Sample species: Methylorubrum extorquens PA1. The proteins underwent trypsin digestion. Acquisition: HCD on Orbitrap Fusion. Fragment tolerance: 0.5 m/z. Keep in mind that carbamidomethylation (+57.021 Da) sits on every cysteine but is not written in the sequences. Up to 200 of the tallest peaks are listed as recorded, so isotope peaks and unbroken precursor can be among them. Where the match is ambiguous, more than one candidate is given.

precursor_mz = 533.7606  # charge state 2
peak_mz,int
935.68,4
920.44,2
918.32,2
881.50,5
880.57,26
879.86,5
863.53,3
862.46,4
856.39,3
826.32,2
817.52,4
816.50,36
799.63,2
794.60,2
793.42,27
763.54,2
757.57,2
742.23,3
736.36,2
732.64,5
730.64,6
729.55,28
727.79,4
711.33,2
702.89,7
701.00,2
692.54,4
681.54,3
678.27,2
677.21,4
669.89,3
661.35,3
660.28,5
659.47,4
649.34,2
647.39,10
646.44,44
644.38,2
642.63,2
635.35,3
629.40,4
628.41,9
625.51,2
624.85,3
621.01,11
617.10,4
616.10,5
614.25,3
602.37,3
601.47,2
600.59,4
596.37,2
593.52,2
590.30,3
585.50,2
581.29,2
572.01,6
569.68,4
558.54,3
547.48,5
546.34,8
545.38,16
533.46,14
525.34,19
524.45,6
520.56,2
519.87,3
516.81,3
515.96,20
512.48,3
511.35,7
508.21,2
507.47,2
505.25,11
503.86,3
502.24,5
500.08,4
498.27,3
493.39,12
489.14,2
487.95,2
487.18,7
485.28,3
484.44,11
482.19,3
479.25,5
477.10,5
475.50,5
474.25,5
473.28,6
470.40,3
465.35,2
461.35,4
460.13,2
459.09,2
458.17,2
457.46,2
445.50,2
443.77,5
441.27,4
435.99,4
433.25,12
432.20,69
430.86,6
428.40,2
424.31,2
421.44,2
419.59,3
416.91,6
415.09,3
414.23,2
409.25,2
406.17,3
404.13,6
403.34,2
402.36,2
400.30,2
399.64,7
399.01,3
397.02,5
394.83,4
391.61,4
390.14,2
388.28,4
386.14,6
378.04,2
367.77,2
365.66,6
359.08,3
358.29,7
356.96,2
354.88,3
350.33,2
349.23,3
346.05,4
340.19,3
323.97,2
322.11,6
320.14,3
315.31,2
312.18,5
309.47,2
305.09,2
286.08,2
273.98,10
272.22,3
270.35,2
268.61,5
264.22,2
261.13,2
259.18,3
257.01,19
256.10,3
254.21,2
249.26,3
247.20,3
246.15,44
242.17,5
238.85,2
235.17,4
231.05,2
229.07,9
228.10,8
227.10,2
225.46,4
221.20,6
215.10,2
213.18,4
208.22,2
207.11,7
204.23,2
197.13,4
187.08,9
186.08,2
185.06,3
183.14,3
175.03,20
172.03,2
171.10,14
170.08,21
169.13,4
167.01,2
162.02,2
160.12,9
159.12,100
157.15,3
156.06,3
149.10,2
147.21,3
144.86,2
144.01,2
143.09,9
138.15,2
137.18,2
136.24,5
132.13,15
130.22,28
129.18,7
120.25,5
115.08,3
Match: WSM[+15.9949]TIWAR
Estimated confidence: 99%
PTMs: oxidation on M3
Precursor neutral mass: 1065.507 Da
Residues whose order the peaks leave open: W6-A7
Assignments: 432.20 = y3, 646.44 = y5, 246.15 = y2 or a2, 793.42 = y6, 880.57 = y7, 175.03 = y1, 545.38 = y4, 433.25 = y3 13C, 273.98 = b2, 647.39 = y5 13C, 628.41 = y5-H2O, 229.07 = y2-NH3, 881.50 = y7 13C, 635.35 = b5, 794.60 = y6 13C